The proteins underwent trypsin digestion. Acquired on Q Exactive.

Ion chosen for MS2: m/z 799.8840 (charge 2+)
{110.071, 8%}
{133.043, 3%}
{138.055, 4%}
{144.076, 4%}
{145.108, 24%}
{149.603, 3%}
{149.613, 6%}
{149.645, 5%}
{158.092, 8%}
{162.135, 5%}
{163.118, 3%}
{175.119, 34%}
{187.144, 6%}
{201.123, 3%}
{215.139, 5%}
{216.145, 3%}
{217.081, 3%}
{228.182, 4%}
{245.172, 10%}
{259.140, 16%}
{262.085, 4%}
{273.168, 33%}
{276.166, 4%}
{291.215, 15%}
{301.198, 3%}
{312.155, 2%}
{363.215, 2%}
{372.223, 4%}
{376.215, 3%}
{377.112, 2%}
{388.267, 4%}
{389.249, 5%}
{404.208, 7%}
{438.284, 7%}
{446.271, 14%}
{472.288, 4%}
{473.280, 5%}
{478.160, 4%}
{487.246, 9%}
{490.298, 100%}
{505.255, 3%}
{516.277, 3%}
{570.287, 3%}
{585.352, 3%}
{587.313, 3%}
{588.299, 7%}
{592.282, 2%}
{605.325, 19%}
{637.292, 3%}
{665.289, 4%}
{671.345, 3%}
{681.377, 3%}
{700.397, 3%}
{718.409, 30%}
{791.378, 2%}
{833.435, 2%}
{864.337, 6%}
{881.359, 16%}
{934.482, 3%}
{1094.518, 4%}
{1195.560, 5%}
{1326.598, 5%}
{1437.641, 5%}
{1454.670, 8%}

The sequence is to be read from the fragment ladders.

For the precursor at m/z 799.8840 in charge state 2+, the neutral mass is 1597.753 Da.

y ladder as read from the C-terminus, with water plus a proton (19.018) as the base:
y1 175.119: +156.101 = R
y2 276.166: +101.047 = T
y3 389.249: +113.083 = L/I
y4 490.298: +101.049 = T
y5 605.325: +115.027 = tentatively D
y6 718.409: +113.084 = L/I
y7 833.435: +115.026 = D
y8 934.482: +101.047 = T
y9 1094.518: +160.036 = C(+57.02)
y10 1195.560: +101.042 = T
y11 1326.598: +131.038 = M
Between the last y ion and the whole peptide (MH+): 272.16 = Q with the terminal +144.10

b ions: N-terminus first, starting mass one proton (1.007):
b1 273.168: +272.161 = Q with the terminal +144.10
b2 404.208: +131.040 = M
b3 505.255: +101.047 = T
b4 665.289: +160.034 = C(+57.02)
b6 881.359: +216.070 = possibly D + T, or E + S (order not shown)

These singly charged ions give only part of the sequence: (+144.10)-QMTC(+57.02)TDL{115.027}TLTR. L stands for leucine or isoleucine, which have the same mass.

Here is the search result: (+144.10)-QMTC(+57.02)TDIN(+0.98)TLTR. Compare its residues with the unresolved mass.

115.027: N(+0.98), 115.027 by calculation
Its calculated mass is 1597.756 Da, and the precursor gives 1597.753.

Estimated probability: 99%
Matched peaks: imm C(cam) = 133.043; cleaved tag = 145.108; y1-NH3 = 158.092; y1 = 175.119; internal-TL-CO = 187.144; internal-TL = 215.139; internal-TD = 217.081; a1 = 245.172; y2-NH3 = 259.140; internal-TC(+57.02) = 262.085; b1 = 273.168; y2 = 276.166; y3-NH3 = 372.223; a2 = 376.215; internal-C(+57.02)TD = 377.112; y3 = 389.249; b2 = 404.208; y4-H2O = 472.288; internal-TC(+57.02)TD = 478.160; b3-H2O = 487.246; y4 = 490.298; b3 = 505.255; y5-H2O = 587.313; y5-NH3 = 588.299; y5 = 605.325; a4 = 637.292; b4 = 665.289; y6-H2O = 700.397; y6 = 718.409; precursor-NH3 2+ = 791.378; y7 = 833.435; b6-NH3 = 864.337; b6 = 881.359; y8 = 934.482; y9 = 1094.518; y10 = 1195.560; y11 = 1326.598